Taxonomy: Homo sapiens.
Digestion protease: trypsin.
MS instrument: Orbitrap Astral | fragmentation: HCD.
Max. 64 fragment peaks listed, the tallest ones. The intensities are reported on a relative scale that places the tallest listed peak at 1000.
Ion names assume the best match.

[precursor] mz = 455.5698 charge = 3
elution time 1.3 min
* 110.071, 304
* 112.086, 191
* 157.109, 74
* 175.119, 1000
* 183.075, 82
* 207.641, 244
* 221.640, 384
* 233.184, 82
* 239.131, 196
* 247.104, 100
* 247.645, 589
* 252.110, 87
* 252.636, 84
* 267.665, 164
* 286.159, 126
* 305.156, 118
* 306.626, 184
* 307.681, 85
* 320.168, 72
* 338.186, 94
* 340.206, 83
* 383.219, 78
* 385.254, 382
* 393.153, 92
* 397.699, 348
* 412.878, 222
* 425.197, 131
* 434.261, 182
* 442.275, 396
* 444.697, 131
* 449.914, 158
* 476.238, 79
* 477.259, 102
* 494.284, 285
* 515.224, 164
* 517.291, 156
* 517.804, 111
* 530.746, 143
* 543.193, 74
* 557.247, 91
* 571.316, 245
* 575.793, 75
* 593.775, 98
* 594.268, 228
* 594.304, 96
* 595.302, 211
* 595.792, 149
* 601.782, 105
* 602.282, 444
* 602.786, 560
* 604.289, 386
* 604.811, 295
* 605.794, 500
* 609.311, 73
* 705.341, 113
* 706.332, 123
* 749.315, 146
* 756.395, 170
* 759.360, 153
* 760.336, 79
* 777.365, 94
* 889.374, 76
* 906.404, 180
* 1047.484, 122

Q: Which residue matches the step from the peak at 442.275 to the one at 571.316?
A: With a residue mass of 129.043, glutamate (E) matches the gap of 129.041.

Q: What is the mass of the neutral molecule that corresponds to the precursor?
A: 1363.688 Da, obtained as 3 × (m/z − 1.00728).

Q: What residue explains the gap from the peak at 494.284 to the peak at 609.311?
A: Gap: 115.027 | Match: aspartate (D) | Residue mass: 115.027

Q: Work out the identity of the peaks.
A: [(175.119, "y1"), (494.284, "y3"), (247.645, "y3++"), (609.311, "y4"), (305.156, "y4++"), (397.699, "y6++"), (442.275, "b1"), (221.640, "b1++"), (571.316, "b2"), (286.159, "b2++"), (756.395, "b4"), (595.792, "b7++"), (157.109, "y1-H2O"), (477.259, "y3-NH3"), (239.131, "y3-NH3++"), (705.341, "y5-H2O"), (706.332, "y5-NH3"), (777.365, "y6-NH3"), (906.404, "y7-NH3"), (110.071, "immonium H"), (112.086, "immonium R-NH3")]

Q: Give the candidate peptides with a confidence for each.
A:
* [TMTpro]-HEANDYRR, very likely

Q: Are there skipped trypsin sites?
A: Yes, 1: after R7.

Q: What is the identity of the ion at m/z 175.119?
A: The peak at m/z 175.119 is the ion y1, which here means the last residue (R), charge 1+.